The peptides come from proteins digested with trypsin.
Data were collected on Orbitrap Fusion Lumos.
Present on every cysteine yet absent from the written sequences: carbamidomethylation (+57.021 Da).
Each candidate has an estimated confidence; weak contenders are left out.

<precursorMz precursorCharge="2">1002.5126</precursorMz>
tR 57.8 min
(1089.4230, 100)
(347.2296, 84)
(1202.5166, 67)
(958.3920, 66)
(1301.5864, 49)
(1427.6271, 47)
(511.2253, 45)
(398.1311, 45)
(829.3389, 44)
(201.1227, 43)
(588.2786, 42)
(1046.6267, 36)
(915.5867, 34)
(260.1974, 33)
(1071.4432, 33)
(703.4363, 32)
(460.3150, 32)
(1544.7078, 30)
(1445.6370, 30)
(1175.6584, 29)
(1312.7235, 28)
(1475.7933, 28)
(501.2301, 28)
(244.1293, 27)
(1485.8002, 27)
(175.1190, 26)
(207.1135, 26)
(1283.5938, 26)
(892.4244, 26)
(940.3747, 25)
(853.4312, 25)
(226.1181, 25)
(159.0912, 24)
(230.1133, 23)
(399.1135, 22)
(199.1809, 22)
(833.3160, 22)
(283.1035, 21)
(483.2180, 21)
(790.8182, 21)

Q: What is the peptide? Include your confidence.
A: EGNDLYHEMIVSGVISLK
Estimated confidence: almost certain
Could also be: none in contention

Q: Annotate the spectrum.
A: b9+ = 1089.4230, y3+ = 347.2296, b10+ = 1202.5166, b8+ = 958.3920, b11+ = 1301.5864, b13-H2O+ = 1427.6271, b4-H2O+ = 398.1311, int(IS) = 201.1227, y10+ = 1046.6267, y9+ = 915.5867, y2+ = 260.1974, y7+ = 703.4363, y4+ = 460.3150, b14+ = 1544.7078, b13+ = 1445.6370, y12+ = 1312.7235, y13+ = 1475.7933, int(VSG) = 244.1293, b8-H2O+ = 940.3747, int(VSG-H2O) = 226.1181, b4-NH3+ = 399.1135, b3-H2O+ = 283.1035

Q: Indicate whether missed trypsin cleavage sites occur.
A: No.

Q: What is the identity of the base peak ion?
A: The annotation at m/z 1089.4230 is b9+, which stands for the first 9 residues (EGNDLYHEM), charge 1+.

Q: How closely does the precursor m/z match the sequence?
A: Theoretical m/z 1002.5090; mass error +3.6 ppm.